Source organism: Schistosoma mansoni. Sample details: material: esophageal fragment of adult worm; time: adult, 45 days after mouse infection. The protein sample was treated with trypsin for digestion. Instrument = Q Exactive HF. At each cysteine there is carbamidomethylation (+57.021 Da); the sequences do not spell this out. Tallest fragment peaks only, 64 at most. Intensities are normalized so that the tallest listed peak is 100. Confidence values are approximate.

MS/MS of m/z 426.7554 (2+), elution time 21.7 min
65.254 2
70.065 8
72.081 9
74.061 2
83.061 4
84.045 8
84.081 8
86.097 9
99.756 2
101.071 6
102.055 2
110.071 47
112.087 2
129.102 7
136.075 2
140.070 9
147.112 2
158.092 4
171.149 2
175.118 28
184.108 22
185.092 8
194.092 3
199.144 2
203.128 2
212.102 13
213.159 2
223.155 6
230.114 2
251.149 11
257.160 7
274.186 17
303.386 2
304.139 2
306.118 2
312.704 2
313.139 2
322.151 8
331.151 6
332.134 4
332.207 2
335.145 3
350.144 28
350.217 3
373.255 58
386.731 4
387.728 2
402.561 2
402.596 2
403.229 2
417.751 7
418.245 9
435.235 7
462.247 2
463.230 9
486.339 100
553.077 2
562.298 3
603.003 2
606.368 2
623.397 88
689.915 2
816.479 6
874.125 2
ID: QTHLVVR [high]
Modifications: none
Formula: C37H65N13O10
Precursor mass error: -1.7 ppm
Intensity explained: 77%
Precursor neutral mass: 851.496 Da
Stretches of unproven order: Q1-T2
Annotation: y4 486.339, y5 623.397, y3 373.255, imm. H 110.071, y1 175.118, b3-NH3 350.144, y2 274.186, b2-H2O 212.102, int(HL) 251.149, imm. V 72.081, imm. L/I 86.097, b4-NH3 463.230, p-NH3^2+ 418.245, imm. Q-NH3 84.045, p-H2O^2+ 417.751, y2-NH3 257.160, int(HL-CO) 223.155, a1 101.071, y1-NH3 158.092, int(HLV) 350.217, b5-NH3 562.298, y5-NH3 606.368, imm. R-NH3 112.087, int(LV) 213.159, imm. T 74.061, int(VV) 199.144, b2 230.114, b4-H2O 462.247, int(VV-CO) 171.149